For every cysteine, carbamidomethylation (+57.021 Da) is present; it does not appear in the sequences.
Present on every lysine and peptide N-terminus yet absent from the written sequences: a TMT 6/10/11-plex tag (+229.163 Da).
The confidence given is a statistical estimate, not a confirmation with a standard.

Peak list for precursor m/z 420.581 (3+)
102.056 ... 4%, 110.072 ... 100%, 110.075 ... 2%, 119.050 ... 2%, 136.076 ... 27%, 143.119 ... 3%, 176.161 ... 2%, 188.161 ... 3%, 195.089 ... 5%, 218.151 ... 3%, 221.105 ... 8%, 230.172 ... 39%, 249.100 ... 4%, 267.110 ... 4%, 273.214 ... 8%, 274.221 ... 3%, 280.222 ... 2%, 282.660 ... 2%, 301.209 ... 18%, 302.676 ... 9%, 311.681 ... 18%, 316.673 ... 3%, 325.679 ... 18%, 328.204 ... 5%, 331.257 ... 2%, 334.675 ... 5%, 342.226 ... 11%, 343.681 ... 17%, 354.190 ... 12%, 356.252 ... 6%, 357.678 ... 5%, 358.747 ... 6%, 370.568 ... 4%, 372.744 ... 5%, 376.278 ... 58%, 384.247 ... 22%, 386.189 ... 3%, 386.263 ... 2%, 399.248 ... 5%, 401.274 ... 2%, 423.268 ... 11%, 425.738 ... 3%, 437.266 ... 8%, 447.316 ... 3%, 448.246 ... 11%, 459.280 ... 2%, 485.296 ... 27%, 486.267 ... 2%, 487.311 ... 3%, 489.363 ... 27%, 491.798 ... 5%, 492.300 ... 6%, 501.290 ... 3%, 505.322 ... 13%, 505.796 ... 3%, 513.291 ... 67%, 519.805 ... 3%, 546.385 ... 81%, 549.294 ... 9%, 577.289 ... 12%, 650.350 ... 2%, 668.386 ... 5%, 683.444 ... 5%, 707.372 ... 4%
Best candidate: AM[+15.9949]EHGLK, very high, 99%
Formula: C49[13C]8H96N12[15N]2O15S
Monoisotopic mass: 1258.7109 Da
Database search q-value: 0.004
Protein: Small ribosomal subunit protein uS11 (rpsK, B8G1Z2)
Cleavage: one end was not made by the enzyme
Stretches of unproven order: none
Assignments: {"376.278": "y(1)", "489.363": "y(2)", "546.385": "y(3)", "683.444": "y(4)", "342.226": "y(4)(2+)", "301.209": "b(1)", "448.246": "b(2)", "577.289": "b(3)", "357.678": "b(4)(2+)", "386.189": "b(5)(2+)", "384.247": "b(2)-64", "513.291": "b(3)-64", "650.350": "b(4)-64", "707.372": "b(5)-64", "273.214": "a(1)", "549.294": "a(3)", "399.248": "parent-64(3+)", "195.089": "internal HG", "249.100": "internal EH-18", "267.110": "internal EH", "102.056": "Imm-E", "110.072": "Imm-H", "230.172": "intact tag"}

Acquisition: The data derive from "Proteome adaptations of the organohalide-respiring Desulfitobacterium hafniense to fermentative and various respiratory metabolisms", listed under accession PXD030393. Source species: Desulfitobacterium hafniense DCB-2. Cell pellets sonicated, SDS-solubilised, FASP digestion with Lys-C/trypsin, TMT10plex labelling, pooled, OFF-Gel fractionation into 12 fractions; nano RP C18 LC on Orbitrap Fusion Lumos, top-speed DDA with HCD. Conditions of this sample: strain: DCB-2; material: cells; extract: OFF-Gel peptide fraction; fraction: 09. Cleavage enzyme: trypsin. Acquisition details: instrument Orbitrap Fusion Lumos, fragmentation HCD.